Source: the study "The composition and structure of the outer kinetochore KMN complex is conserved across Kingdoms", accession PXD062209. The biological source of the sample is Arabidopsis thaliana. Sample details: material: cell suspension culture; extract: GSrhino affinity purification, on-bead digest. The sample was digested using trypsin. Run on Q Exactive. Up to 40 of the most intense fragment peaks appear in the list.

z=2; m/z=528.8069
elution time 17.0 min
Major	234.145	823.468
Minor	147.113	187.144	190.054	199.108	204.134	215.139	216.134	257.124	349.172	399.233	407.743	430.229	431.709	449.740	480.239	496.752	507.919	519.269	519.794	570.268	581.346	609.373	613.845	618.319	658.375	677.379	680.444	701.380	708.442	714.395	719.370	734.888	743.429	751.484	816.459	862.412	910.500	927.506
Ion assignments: [(147.113, "y1+"), (215.139, "a2+"), (216.134, "y2-H2O+"), (234.145, "y2+"), (349.172, "y3+"), (399.233, "b3+"), (407.743, "y7++"), (430.229, "y4-H2O+"), (609.373, "b5+"), (658.375, "y6+"), (680.444, "a6+"), (708.442, "b6+"), (823.468, "b7+"), (910.500, "b8+")]
Ranked matches: {"IERPIVDSK": 0.99}
Error: +1.6 ppm
Matched intensity: 61%
Cleavages seen: 6 of 8